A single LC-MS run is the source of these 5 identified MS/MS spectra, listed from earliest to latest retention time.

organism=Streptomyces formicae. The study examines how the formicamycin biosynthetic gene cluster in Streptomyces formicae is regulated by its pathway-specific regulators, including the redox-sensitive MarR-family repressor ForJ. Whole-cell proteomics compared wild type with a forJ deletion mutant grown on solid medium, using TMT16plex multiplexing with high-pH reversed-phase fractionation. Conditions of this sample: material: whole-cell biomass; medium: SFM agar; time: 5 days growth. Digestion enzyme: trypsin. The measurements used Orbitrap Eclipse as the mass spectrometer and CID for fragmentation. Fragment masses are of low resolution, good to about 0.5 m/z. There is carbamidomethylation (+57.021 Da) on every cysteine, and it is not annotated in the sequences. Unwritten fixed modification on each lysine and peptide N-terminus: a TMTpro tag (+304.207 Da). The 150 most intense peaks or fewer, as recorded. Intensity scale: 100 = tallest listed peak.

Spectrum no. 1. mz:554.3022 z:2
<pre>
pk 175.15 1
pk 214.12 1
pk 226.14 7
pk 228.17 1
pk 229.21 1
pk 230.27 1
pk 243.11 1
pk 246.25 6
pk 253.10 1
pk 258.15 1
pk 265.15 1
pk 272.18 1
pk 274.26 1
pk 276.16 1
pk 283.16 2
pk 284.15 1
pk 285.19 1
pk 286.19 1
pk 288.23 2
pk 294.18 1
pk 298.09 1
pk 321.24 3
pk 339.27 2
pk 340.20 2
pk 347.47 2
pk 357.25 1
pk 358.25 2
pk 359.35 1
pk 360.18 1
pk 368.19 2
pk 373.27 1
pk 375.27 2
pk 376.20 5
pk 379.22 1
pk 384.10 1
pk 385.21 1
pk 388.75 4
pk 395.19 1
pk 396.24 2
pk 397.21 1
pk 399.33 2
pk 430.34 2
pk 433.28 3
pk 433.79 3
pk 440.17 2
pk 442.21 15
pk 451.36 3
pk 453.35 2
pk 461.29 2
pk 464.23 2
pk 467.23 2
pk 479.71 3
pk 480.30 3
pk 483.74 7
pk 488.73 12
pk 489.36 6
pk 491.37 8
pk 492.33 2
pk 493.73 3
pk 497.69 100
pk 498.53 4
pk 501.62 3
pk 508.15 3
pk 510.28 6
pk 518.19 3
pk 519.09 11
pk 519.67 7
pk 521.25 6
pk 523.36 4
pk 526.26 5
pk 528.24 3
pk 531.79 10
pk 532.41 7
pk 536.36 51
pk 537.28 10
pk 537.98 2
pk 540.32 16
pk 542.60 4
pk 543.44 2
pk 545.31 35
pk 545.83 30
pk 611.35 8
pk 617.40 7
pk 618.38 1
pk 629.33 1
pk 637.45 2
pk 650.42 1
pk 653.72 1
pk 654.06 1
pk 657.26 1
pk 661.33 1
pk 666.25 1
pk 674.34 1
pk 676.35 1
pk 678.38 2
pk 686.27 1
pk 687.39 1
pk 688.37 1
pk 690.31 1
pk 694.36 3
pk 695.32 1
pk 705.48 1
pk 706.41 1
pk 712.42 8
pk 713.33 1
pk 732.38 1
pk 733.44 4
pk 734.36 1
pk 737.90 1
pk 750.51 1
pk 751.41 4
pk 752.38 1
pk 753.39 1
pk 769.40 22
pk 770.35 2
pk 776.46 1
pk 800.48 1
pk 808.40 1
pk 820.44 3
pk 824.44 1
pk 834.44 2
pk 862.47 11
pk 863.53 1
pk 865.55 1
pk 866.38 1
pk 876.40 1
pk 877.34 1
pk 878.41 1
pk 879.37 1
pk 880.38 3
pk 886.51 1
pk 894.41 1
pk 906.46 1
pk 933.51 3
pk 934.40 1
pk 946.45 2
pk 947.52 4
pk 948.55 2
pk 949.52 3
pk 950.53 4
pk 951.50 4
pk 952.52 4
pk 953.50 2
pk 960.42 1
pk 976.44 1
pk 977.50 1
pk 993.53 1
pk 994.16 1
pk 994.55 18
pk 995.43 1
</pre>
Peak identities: y2+ +AR (246.25), y3+ +E (375.27), y5+ +IE (617.40), b1+ +A (376.20), b2+ +D (491.37), b4+ +IE (733.44), b5+ +E (862.47), b6+ +A (933.51), precursor-H2O++ (545.31), b2+ 13C (492.33), y5+ 13C (618.38), b4+ 13C (734.36), b5+ 13C (863.53), b6+ 13C (934.40)
Best candidate: ADIEEAR (0.90)
Elemental formula: C40[13C]7H79N11[15N]2O17
Organism: Streptomyces formicae

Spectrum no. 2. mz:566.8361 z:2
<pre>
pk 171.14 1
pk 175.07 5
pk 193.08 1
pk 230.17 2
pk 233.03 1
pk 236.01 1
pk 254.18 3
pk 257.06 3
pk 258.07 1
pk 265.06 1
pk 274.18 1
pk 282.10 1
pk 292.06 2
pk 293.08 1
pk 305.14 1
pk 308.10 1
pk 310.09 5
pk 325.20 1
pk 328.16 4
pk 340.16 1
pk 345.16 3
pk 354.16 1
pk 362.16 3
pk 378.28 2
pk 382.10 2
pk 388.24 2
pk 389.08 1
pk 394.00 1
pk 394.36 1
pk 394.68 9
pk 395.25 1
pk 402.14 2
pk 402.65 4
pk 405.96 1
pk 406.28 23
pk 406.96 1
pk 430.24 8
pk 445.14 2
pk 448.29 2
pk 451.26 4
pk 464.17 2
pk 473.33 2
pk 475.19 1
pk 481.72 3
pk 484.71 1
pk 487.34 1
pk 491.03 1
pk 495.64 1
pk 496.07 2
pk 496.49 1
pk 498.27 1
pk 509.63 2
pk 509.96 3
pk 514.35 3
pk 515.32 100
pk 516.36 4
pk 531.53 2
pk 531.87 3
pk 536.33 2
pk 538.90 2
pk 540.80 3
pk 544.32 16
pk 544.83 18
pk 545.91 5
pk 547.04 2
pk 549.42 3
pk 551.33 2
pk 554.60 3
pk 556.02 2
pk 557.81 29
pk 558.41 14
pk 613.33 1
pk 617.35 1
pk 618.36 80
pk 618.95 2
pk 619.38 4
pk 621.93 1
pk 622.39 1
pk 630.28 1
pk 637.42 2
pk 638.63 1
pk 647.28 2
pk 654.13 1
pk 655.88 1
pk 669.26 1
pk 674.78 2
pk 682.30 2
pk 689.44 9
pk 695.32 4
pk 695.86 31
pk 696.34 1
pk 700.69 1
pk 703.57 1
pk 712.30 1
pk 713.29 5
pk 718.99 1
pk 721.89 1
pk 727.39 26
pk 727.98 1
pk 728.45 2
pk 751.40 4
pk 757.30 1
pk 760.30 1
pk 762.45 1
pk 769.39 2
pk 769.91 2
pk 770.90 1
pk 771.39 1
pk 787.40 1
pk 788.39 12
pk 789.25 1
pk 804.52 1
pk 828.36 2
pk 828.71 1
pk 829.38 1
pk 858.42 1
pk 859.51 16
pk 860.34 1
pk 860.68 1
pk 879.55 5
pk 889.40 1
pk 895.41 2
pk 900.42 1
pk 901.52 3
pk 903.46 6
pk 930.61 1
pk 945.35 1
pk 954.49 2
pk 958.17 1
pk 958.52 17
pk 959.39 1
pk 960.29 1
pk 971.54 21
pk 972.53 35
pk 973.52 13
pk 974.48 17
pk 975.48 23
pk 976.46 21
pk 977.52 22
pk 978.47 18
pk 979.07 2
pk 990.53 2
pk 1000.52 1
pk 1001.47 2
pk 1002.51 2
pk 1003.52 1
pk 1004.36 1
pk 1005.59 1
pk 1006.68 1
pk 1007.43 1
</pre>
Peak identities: y1+ +R (175.07), y3+ +AV (345.16), y5+ +AV (515.32), y7+ +PD (727.39), b1+ +T (406.28), b3+ +PD (618.36), b4+ +A (689.44), b5+ +V (788.39), b6+ +A (859.51), b7+ +V (958.52), y3-NH3+ (328.16), precursor-H2O++ (557.81), y5+ 13C (516.36), b5+ 13C (789.25), b6+ 13C (860.34), b7+ 13C (959.39)
Best candidate: TPDAVAVR (0.99)
Elemental formula: C43[13C]7H86N12[15N]2O15
Organism: Streptomyces formicae

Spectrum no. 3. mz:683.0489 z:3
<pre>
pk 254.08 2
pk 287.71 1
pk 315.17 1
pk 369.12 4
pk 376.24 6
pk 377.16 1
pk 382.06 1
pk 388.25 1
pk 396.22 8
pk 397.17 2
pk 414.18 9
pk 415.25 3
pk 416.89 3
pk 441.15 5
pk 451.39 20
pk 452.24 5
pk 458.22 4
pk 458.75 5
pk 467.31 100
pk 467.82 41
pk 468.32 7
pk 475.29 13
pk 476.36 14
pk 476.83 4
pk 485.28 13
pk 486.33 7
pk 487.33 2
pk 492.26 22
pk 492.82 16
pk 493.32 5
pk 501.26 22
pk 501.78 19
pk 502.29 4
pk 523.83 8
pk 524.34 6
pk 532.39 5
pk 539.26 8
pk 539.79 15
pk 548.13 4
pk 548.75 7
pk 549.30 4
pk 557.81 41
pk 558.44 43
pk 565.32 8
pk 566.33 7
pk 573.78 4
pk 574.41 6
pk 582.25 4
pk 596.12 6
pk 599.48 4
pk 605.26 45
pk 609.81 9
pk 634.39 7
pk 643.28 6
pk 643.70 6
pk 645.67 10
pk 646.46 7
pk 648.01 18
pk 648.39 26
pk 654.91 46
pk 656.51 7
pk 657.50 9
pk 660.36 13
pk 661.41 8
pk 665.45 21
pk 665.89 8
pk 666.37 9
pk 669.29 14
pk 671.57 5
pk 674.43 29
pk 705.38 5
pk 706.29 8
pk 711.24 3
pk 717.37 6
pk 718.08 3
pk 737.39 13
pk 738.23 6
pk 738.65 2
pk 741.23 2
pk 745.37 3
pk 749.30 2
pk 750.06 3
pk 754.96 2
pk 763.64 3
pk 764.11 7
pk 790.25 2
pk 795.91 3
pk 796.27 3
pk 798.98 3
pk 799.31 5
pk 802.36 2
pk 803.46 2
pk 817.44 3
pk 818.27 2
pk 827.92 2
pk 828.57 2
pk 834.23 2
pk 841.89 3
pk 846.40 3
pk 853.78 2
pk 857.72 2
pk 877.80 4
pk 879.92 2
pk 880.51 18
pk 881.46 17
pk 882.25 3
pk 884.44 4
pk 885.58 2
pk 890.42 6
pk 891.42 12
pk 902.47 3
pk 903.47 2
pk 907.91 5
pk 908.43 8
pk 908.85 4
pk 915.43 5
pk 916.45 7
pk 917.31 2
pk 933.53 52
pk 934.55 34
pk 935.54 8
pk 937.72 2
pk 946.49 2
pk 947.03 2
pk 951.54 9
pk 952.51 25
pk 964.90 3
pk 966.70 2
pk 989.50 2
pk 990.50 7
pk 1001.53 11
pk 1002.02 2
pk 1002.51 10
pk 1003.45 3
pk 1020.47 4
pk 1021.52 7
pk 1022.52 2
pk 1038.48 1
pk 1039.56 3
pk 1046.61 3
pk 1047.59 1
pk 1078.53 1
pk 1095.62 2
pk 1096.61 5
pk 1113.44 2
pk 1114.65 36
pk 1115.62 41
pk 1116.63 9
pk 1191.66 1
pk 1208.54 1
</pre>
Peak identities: y1+ +K (451.39), y2+ +N (565.32), y4+ +GD (737.39), y6+ +PV (933.53), y6++ (467.31), y7+ +I (1046.61), b5+ (902.47), b6+ +V (1001.53), b6++ (501.26), b7+ +I (1114.65), b7++ (557.81), b6-H2O++ (492.26), y1+ 13C (452.24), y4+ 13C (738.23), b5+ 13C (903.47), y6+ 13C (934.55), y7+ 13C (1047.59)
Best candidate: EYFGTVIPVGDNK (0.95)
Elemental formula: C82[13C]14H149N17[15N]4O27

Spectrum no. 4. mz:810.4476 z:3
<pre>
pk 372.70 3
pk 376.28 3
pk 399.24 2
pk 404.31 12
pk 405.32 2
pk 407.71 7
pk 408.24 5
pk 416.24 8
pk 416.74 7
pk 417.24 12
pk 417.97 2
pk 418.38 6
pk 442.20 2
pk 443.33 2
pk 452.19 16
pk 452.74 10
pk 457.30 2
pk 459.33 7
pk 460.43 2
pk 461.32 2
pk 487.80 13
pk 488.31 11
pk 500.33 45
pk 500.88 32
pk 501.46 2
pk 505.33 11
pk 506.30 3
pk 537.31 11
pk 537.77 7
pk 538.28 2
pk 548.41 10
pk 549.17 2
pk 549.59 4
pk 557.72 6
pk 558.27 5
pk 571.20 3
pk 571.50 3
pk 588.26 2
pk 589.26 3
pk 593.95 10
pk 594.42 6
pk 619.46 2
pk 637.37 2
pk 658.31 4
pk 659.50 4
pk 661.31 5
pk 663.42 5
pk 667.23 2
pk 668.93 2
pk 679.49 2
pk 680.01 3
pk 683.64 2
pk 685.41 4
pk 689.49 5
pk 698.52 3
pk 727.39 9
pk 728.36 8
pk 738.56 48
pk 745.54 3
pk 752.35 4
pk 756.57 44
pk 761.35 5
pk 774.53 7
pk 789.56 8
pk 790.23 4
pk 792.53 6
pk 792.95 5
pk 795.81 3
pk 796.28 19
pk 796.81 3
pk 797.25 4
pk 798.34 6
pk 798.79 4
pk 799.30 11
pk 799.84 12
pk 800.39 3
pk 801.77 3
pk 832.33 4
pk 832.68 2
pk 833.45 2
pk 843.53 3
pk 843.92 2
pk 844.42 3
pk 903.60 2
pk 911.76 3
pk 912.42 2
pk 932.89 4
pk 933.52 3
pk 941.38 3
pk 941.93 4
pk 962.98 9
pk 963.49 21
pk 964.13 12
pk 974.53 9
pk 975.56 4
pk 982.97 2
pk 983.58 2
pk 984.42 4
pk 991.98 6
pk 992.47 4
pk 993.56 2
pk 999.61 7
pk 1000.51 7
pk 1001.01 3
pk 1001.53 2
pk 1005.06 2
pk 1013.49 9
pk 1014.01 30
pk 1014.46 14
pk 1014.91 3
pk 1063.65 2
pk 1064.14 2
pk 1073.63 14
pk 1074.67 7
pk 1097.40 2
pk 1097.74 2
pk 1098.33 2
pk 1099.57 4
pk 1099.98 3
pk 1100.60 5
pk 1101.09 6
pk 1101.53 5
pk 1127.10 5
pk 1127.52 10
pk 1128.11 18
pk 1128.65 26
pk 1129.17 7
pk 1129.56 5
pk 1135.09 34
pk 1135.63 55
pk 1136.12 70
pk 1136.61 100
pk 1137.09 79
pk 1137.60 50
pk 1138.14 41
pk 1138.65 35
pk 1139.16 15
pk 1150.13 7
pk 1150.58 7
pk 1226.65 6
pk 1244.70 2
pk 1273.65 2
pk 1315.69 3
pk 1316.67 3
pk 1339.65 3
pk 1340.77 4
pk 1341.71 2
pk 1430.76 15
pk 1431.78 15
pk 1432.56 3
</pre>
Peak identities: y4+ (459.33), y5+ +E (588.26), y10+ (999.61), y10++ (500.33), y16++ (799.84), y19++ +PTE (963.49), y20++ +T (1014.01), b1+ +V (404.31), b2+ +T (505.33), b6+ (903.60), b7+ +A (974.53), b7++ (487.80), b8+ +V (1073.63), b8++ (537.31), b9++ +I (593.95), b10+ +E (1315.69), b11+ +D (1430.76), b20++ (1128.11), y7-NH3+ (727.39), b1+ 13C (405.32), y4+ 13C (460.43), b2+ 13C (506.30), b7+ 13C (975.56), b8+ 13C (1074.67), b10+ 13C (1316.67), b11+ 13C (1431.78)
Best candidate: VTPTEAAVIEDALAGVEAGRR (0.90)
Elemental formula: C98[13C]7H178N28[15N]2O35
Organism: Streptomyces formicae

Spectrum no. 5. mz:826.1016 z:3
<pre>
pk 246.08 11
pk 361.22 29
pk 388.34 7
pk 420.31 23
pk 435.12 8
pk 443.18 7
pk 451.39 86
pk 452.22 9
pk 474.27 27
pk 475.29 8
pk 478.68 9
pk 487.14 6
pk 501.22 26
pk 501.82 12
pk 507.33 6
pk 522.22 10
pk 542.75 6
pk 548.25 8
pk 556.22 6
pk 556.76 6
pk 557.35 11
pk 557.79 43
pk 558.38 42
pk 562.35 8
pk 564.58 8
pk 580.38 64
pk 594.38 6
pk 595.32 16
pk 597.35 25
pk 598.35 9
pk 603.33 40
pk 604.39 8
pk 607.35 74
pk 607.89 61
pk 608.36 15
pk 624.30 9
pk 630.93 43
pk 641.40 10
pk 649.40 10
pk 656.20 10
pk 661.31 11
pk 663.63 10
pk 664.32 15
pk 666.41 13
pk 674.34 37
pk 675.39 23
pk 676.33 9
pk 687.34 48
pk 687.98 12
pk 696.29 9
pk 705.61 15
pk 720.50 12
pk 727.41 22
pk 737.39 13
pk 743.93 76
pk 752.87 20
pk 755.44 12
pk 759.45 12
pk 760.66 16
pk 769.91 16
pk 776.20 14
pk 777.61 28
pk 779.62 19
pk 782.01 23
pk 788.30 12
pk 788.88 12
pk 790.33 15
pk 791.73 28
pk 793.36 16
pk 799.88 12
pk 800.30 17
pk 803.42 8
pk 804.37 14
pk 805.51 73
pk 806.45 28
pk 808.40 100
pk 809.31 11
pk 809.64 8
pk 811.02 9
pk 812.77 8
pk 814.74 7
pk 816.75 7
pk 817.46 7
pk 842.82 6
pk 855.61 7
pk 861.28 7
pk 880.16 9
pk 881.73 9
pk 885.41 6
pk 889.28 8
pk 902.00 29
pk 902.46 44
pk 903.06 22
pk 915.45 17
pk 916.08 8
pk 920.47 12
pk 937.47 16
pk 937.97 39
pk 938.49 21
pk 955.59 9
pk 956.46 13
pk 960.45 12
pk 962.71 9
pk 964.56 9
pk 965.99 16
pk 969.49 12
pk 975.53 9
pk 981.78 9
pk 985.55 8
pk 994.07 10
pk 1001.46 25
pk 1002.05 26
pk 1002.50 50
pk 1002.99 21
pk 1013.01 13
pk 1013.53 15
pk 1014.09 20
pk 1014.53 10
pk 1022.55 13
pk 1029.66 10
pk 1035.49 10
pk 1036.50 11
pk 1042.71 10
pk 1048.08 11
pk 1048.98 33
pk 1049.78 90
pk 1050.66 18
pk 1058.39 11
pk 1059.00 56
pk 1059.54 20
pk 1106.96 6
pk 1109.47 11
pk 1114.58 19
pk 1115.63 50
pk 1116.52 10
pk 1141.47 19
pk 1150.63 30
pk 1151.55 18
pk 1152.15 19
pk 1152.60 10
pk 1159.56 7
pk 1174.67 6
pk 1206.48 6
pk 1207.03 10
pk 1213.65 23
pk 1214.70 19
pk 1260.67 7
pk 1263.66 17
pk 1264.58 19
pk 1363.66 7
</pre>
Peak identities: y2+ +AR (246.08), y3+ +D (361.22), y4+ +L (474.27), y5+ +E (603.33), y6+ +A (674.34), y8+ +VF (920.47), y9+ +D (1035.49), y10+ +D (1150.63), y11+ +L (1263.66), b3+ +AEG (562.35), b5+ +NE (805.51), b6+ +P (902.46), b7+ +V (1001.46), b8+ +L (1114.58), b9+ +V (1213.65), b14++ (902.00), b15++ +A (937.97), b16++ +E (1002.50), b17++ +L (1059.00), y7-H2O+ (803.42), y7-NH3+ (804.37), b6-NH3+ (885.41), b17-H2O++ (1049.78), y4+ 13C (475.29), y5+ 13C (604.39), b5+ 13C (806.45), y10+ 13C (1151.55), b9+ 13C (1214.70)
Best candidate: AEGNEPVLVLDDVFAELDAR (0.99)
Elemental formula: C103[13C]7H175N25[15N]2O37
Organism: Streptomyces formicae